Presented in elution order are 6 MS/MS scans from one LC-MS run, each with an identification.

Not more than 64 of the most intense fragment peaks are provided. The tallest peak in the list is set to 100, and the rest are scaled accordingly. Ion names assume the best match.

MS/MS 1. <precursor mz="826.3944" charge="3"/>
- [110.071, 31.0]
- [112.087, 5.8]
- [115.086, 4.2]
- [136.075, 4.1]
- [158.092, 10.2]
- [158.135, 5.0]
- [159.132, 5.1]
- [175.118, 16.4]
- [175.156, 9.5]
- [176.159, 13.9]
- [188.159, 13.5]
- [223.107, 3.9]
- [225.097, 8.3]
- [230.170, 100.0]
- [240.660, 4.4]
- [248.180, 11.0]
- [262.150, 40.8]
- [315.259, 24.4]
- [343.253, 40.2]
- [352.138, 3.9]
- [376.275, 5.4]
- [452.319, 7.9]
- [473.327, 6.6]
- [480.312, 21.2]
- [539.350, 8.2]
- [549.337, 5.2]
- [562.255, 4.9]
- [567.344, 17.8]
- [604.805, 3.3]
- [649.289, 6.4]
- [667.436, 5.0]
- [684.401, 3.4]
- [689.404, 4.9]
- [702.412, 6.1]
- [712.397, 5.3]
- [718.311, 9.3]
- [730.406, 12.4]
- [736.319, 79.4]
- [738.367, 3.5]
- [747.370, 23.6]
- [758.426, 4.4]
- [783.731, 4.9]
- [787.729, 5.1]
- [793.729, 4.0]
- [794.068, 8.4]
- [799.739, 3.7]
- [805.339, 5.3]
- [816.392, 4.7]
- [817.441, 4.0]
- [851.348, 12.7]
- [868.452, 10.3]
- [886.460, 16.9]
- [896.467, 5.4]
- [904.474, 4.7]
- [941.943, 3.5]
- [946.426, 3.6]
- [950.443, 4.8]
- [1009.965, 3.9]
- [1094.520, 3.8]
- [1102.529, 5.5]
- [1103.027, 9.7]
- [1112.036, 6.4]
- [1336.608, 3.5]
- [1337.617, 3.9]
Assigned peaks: y1 +R at 175.118 | y2 +S at 262.150 | y6 at 562.255 | y7 +S at 649.289 | y8 +S at 736.319 | y9 +N(+0.98) at 851.348 | y10^2 +K(+229.16) at 604.805 | b1 +(+229.16)-L at 343.253 | b2 +H at 480.312 | b2^2 at 240.660 | b3 +S at 567.344 | b4 +Y at 730.406 | b5 +S at 817.441 | b6 +S at 904.474 | y1-NH3 at 158.092 | y8-H2O at 718.311 | y13-H3PO4^2 at 738.367 | y17-H3PO4^2 at 950.443 | b3-H2O at 549.337 | b4-H2O at 712.397 | b6-H2O at 886.460 | a1 at 315.259 | a2 at 452.319 | a3 at 539.350 | a4 at 702.412 | parent-H3PO4^3 at 793.729 | internal HS at 225.097 | imm. H at 110.071 | imm. R-NH3 at 112.087 | imm. Y at 136.075 | intact tag at 230.170 | parent-H3PO4^3 M+1 at 794.068
Interpretation: (+229.16)-LHSYSSPS(+79.97)TK(+229.16)N(+0.98)SSGGGESR
Chance of being right: 0.90
Modifications: a TMT 6/10/11-plex tag on the N-terminus, phosphorylation on S8, a TMT 6/10/11-plex tag on K10 and deamidation on N11
Molecular formula: C94[13C]8H164N27[15N]2O40P
Error: -0.9 ppm

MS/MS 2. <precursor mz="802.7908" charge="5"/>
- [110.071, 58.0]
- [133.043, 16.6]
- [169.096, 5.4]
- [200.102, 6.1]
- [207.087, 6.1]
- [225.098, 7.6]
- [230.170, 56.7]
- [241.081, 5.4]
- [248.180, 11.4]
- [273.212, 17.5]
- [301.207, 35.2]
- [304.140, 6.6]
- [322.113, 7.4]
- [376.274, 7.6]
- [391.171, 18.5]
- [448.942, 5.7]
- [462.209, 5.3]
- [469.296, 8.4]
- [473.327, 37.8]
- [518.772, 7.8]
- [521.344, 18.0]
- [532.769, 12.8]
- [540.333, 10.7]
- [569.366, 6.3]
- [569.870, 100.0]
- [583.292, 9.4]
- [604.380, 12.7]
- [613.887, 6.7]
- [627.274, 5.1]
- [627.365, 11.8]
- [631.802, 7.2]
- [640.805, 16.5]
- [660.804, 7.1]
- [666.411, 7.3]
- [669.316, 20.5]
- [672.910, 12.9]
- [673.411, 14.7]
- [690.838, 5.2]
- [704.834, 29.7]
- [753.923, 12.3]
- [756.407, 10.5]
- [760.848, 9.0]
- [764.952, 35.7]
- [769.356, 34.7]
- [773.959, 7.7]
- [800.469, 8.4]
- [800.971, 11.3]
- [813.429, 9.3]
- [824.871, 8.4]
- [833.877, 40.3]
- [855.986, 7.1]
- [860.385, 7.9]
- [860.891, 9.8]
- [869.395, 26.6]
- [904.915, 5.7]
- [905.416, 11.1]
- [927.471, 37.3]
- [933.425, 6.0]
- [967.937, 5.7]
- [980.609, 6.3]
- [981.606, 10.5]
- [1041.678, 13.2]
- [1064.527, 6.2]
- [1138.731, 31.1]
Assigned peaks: y1 +K(+229.16) at 376.274 | y2 +P at 473.327 | y5 +PNK(+229.16) at 1041.678 | y5^2 at 521.344 | y6 +P at 1138.731 | y6^2 at 569.870 | b1 +(+229.16)-A at 301.207 | b3 +PA at 469.296 | b4 +A at 540.333 | b5 +S at 627.365 | b6 +E at 756.407 | b7 +G at 813.429 | b8 +N at 927.471 | b9 +H at 1064.527 | b9^2 at 532.769 | b10^2 +T at 583.292 | b11^2 +D at 640.805 | b12^2 +G at 669.316 | b13^2 +A at 704.834 | b14^2 +E at 769.356 | b15^2 +E at 833.877 | b16^2 +A at 869.395 | b17^2 +A at 904.915 | b18^2 +G at 933.425 | y7-H3PO4^2 at 604.380 | y8-H3PO4^2 at 672.910 | y10-H3PO4^2 at 764.952 | y11-H3PO4^2 at 800.469 | b11-H2O^2 at 631.802 | b12-NH3^2 at 660.804 | b14-NH3^2 at 760.848 | b15-H2O^2 at 824.871 | b16-H2O^2 at 860.385 | b19-H2O^2 at 967.937 | a1 at 273.212 | internal PA at 169.096 | internal AQ at 200.102 | internal SH-H2O at 207.087 | internal SH at 225.098 | internal PPNK(+229.16) at 666.411 | imm. H at 110.071 | imm. C(cam) at 133.043 | intact tag at 230.170 | y8-H3PO4^2 M+1 at 673.411 | y11-H3PO4^2 M+1 at 800.971 | b16-H2O^2 M+1 at 860.891 | b17^2 M+1 at 905.416
Interpretation: (+229.16)-APAASEGNHTDGAEEAAGSC(+57.02)AQAPSHS(+79.97)PPNK(+229.16)PK(+229.16) via the M+1 peak
Chance of being right: 0.99
Modifications: a TMT 6/10/11-plex tag on the N-terminus, carbamidomethylation on C20, phosphorylation on S27, a TMT 6/10/11-plex tag on K31 and a TMT 6/10/11-plex tag on K33
Molecular formula: C156[13C]12H266N46[15N]3O60PS

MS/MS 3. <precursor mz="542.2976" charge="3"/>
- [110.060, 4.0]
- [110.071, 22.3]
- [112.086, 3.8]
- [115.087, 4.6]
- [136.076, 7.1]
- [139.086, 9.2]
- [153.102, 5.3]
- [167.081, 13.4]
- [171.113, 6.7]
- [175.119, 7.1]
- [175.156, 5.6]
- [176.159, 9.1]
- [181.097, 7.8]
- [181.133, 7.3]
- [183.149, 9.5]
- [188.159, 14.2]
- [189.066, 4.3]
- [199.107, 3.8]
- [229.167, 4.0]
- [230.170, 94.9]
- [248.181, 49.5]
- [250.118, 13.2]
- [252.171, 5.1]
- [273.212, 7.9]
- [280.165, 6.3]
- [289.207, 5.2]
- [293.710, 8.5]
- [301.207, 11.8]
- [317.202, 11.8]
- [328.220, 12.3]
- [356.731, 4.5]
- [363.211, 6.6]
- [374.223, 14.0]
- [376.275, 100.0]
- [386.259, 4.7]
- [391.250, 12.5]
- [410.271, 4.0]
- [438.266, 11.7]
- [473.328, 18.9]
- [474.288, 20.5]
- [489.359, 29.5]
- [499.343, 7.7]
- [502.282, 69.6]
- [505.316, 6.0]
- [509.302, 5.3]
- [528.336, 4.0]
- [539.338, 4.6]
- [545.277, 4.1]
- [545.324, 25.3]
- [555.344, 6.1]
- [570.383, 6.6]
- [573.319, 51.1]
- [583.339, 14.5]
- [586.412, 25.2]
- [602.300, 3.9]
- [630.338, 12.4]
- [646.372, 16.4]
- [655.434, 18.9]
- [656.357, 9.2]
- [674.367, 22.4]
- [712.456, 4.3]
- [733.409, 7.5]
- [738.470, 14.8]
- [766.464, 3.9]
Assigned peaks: y1 +K(+229.16) at 376.275 | y2 +I at 489.359 | y3 +P at 586.412 | y3^2 at 293.710 | b1 +(+229.16)-S at 317.202 | b2 +G at 374.223 | b3 +Q at 502.282 | b4 +A at 573.319 | b5 +T at 674.367 | y4-H3PO4 at 655.434 | y4-H3PO4^2 at 328.220 | b5-H2O at 656.357 | a1 at 289.207 | a3 at 474.288 | a4 at 545.324 | a5 at 646.372 | internal TP-CO at 171.113 | internal TP-H2O at 181.097 | internal TP at 199.107 | intact tag at 230.170
Interpretation: (+229.16)-SGQATPTS(+79.97)PIK(+229.16)
Chance of being right: 0.98
Modifications: a TMT 6/10/11-plex tag on the N-terminus, phosphorylation on S8 and a TMT 6/10/11-plex tag on K11
Molecular formula: C62[13C]8H120N15[15N]2O24P
Error: +4.4 ppm

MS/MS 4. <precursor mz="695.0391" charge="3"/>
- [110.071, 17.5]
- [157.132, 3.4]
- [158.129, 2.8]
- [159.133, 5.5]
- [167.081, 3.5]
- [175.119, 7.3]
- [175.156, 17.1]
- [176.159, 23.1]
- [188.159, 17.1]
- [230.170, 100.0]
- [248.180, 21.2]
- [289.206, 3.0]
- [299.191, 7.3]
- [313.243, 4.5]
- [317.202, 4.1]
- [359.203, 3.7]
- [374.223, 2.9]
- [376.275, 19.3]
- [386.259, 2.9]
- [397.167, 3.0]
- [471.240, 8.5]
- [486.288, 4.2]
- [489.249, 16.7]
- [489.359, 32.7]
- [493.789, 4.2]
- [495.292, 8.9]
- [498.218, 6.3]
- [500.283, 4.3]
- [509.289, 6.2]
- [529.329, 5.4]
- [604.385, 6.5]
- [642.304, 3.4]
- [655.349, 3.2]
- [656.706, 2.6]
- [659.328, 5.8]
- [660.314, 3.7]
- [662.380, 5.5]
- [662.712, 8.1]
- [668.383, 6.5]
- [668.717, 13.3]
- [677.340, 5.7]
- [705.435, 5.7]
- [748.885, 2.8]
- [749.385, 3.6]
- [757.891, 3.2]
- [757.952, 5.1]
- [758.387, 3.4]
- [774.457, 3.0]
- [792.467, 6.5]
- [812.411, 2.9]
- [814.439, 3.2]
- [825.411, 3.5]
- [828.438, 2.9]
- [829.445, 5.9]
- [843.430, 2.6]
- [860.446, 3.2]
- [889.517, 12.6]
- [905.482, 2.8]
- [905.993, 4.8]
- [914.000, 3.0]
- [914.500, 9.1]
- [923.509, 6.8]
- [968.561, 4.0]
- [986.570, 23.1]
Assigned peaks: y1 +K(+229.16) at 376.275 | y2 +L at 489.359 | y3 +D at 604.385 | y4 +T at 705.435 | y5 +S at 792.467 | y6 +P at 889.517 | y7 +P at 986.570 | y7^2 at 493.789 | y10^2 +GNK(+229.16) at 757.952 | b1 +(+229.16)-S(+79.97) at 397.167 | y5-H2O at 774.457 | y7-H2O at 968.561 | b3-H3PO4 at 471.240 | b5-H3PO4 at 642.304 | b6-H3PO4^2 at 500.283 | b11-H3PO4^2 at 748.885 | parent-H3PO4^3 at 662.380 | internal PPSTD at 498.218 | internal GNK(+229.16) at 529.329 | intact tag at 230.170 | parent-H3PO4^3 M+1 at 662.712 | b11-H3PO4^2 M+1 at 749.385
Interpretation: (+229.16)-S(+79.97)GN(+0.98)GNK(+229.16)PPSTDLK(+229.16)
Chance of being right: 0.90
Modifications: a TMT 6/10/11-plex tag on the N-terminus, phosphorylation on S1, deamidation on N3, a TMT 6/10/11-plex tag on K6 and a TMT 6/10/11-plex tag on K13
Molecular formula: C78[13C]12H151N19[15N]3O31P
Error: -0.6 ppm

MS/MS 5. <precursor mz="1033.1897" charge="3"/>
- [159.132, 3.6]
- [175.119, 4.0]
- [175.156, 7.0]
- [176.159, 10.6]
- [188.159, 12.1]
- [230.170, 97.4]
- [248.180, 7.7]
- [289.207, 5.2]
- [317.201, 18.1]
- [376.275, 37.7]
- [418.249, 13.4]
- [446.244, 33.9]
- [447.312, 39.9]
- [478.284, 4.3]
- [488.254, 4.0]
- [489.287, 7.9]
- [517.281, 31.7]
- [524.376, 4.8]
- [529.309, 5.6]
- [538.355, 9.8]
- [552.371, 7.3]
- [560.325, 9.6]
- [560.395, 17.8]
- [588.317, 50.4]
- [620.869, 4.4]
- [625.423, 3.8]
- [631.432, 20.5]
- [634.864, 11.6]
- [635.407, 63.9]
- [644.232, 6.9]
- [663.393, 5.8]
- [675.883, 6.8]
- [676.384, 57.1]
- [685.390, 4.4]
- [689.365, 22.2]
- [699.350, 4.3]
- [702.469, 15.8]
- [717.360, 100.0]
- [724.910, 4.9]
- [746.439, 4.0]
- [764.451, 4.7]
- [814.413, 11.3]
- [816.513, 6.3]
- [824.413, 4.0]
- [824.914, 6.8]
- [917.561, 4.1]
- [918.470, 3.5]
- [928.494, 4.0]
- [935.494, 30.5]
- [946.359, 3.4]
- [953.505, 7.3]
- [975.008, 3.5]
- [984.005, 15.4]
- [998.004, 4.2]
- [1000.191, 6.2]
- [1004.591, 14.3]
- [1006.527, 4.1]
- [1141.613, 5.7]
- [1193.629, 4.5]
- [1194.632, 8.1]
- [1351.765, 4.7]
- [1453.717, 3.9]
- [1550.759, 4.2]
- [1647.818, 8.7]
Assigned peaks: y1 +K(+229.16) at 376.275 | y2 +A at 447.312 | y3 +I at 560.395 | y4 +A at 631.432 | y5 +A at 702.469 | y6 +N at 816.513 | y7 +T at 917.561 | y8 +S at 1004.591 | y12 at 1453.717 | y13 +P at 1550.759 | y14 +P at 1647.818 | y14^2 at 824.413 | b1 +(+229.16)-S at 317.201 | b2 +E at 446.244 | b3 +A at 517.281 | b4 +A at 588.317 | b5 +E at 717.360 | b6 +P at 814.413 | b8^2 +PK(+229.16) at 634.864 | y18-H3PO4^2 at 1141.613 | b5-H2O at 699.350 | b9-H3PO4 at 1351.765 | b9-H3PO4^2 at 676.384 | b10-H3PO4^2 at 724.910 | b15-H3PO4^2 at 998.004 | a1 at 289.207 | a2 at 418.249 | a3 at 489.287 | a4 at 560.325 | a5 at 689.365 | parent-H3PO4^3 at 1000.191 | internal PPK(+229.16) at 552.371 | internal PPSSC(+57.02)D at 644.232 | intact tag at 230.170 | y14^2 M+1 at 824.914
Interpretation: (+229.16)-SEAAEPPK(+229.16)T(+79.97)PPSSC(+57.02)DSTNAAIAK(+229.16) via the M+1 peak
Chance of being right: 0.99
Modifications: a TMT 6/10/11-plex tag on the N-terminus, a TMT 6/10/11-plex tag on K8, phosphorylation on T9, carbamidomethylation on C14 and a TMT 6/10/11-plex tag on K23
Molecular formula: C120[13C]12H218N30[15N]3O47PS

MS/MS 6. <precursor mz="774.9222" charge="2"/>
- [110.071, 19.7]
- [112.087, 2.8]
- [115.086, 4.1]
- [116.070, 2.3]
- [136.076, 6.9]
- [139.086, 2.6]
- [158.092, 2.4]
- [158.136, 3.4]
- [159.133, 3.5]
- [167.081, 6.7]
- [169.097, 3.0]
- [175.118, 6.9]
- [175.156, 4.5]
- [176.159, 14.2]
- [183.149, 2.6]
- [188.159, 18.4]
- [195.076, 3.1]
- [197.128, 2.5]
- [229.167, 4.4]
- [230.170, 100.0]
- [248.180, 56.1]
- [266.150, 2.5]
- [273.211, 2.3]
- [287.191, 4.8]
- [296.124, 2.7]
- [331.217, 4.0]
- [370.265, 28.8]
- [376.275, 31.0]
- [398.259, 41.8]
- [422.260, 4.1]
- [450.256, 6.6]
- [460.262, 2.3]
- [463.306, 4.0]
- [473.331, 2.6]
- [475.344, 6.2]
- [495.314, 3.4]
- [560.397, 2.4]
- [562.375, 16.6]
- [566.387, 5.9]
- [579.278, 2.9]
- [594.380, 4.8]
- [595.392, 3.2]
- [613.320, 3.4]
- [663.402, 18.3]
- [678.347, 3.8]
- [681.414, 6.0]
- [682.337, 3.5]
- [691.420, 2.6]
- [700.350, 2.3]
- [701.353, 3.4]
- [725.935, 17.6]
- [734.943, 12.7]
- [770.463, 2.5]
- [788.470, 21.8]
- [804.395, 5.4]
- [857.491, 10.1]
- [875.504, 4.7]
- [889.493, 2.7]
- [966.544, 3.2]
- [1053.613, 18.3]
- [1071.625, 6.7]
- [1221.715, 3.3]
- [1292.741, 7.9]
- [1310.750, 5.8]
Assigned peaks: y1 +K(+229.16) at 376.275 | y2 +V at 475.344 | y3 +S at 562.375 | y4 +E at 691.420 | y5 +P at 788.470 | b2 +(+229.16)-PA at 398.259 | b3 +P at 495.314 | b4 +V at 594.380 | y5-H2O at 770.463 | y6-H3PO4 at 857.491 | y8-H3PO4 at 1053.613 | b5-H3PO4 at 663.402 | b7-H3PO4 at 889.493 | a2 at 370.265 | a4 at 566.387 | parent-H3PO4^2 at 725.935 | intact tag at 230.170
Interpretation: (+229.16)-PAPVS(+79.97)PESVK(+229.16)
Chance of being right: 0.99
Modifications: a TMT 6/10/11-plex tag on the N-terminus, phosphorylation on S5 and a TMT 6/10/11-plex tag on K10
Molecular formula: C61[13C]8H116N13[15N]2O22P
Error: -4.4 ppm

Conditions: Organism: Homo sapiens. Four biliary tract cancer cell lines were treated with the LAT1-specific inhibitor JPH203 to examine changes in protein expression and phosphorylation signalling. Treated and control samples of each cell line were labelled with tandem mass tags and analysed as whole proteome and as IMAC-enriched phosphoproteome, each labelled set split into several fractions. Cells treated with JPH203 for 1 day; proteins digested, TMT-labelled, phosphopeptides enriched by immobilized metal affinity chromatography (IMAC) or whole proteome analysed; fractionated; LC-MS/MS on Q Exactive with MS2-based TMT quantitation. Sample details: strain: KKU-213; material: biliary tract cancer cells; extract: IMAC phosphopeptide enrichment. Protein cleavage by trypsin. MS used: Q Exactive.